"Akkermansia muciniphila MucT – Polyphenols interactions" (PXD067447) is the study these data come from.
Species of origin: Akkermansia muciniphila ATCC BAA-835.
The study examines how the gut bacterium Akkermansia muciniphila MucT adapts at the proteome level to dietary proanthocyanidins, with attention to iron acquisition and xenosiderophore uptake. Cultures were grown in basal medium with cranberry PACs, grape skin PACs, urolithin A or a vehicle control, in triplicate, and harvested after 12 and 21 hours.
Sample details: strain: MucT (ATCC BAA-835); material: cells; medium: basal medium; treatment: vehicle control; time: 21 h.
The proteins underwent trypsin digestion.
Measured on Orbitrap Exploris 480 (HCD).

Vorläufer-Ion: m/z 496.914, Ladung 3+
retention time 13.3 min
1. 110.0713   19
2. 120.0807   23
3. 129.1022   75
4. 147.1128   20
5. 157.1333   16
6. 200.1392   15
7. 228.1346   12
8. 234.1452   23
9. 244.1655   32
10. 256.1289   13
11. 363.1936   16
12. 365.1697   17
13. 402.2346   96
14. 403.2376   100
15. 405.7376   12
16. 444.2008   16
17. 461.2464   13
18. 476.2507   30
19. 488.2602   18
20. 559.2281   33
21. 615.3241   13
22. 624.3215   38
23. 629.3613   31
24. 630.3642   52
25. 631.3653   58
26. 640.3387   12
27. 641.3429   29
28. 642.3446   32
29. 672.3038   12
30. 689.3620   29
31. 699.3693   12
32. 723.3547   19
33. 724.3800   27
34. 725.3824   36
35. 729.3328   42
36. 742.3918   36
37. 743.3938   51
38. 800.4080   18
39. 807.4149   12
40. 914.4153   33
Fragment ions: 147.1128 is y(1), 444.2008 is y(4), 559.2281 is y(5), 672.3038 is y(6), 729.3328 is y(7), 365.1697 is y(7) 2+, 914.4153 is y(10), 476.2507 is b(4), 689.3620 is b(7), 129.1022 is y(1)-H2O, 742.3918 is b(8)-H2O, 110.0713 is H immonium, 120.0807 is F immonium
Peptide: KEAFVGGAGIDHCGK - very strong
Cleavages seen: 8 of 14
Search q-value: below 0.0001
From protein: 3-isopropylmalate dehydrogenase (leuB, B2UQ84)
Taxon: Akkermansia muciniphila
Residues the ladder does not order: K1-F4, H12-G14